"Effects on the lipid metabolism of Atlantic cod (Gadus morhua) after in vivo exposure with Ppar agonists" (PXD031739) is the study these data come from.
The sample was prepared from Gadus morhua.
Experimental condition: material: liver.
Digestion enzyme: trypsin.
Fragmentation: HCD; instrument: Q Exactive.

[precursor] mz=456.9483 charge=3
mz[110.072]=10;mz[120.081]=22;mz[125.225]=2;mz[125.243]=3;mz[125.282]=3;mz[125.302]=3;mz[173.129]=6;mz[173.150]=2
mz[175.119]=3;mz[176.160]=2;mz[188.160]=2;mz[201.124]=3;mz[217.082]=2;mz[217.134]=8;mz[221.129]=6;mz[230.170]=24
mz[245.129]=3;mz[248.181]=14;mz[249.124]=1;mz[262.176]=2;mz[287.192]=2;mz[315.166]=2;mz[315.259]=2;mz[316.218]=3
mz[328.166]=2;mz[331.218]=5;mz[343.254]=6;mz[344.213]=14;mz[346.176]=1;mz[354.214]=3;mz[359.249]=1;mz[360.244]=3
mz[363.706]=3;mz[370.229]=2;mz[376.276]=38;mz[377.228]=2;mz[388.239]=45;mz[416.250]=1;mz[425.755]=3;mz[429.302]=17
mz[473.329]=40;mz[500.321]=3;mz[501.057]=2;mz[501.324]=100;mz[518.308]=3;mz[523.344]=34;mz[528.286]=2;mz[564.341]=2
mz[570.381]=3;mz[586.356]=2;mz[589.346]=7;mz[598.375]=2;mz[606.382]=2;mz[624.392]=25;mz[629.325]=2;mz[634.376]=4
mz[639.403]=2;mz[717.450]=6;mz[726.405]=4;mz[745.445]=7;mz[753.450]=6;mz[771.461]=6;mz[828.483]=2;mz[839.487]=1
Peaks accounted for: 376.276: y_1 +K(tmt), 523.344: y_2 +F, 262.176: y_2^2+, 624.392: y_3 +T, 771.461: y_4 +F, 331.218: b_1 +(tmt)-T, 388.239: b_2 +G, 501.324: b_3 +I, 598.375: b_4 +P, 745.445: b_5 +F, 359.249: y_1-17, 606.382: y_3-18, 753.450: y_4-18, 377.228: y_4-18^2+, 425.755: y_5-18^2+, 370.229: b_2-18, 828.483: b_6-18, 360.244: a_2, 473.329: a_3, 570.381: a_4, 717.450: a_5, 217.134: internal PF-28, 221.129: internal FT-28, 245.129: internal PF, 249.124: internal FT, 328.166: internal PFT-18, 346.176: internal PFT, 120.081: imm. F, 230.170: cleaved tag
Leading candidate: (tmt)-TGIPFTFK(tmt)
Certainty: 0.99
Molecular formula: C61[13C]8H107N11[15N]2O15
Monoisotopic mass: 1367.8219 Da
Cleavages seen: 7 of 7
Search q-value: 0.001
Protein match: glutathione transferase (gstt1a, A0A8C4ZYH5)
Protein positions: 28-35
Precursor neutral mass: 1367.823 Da
Residues the ladder does not order: none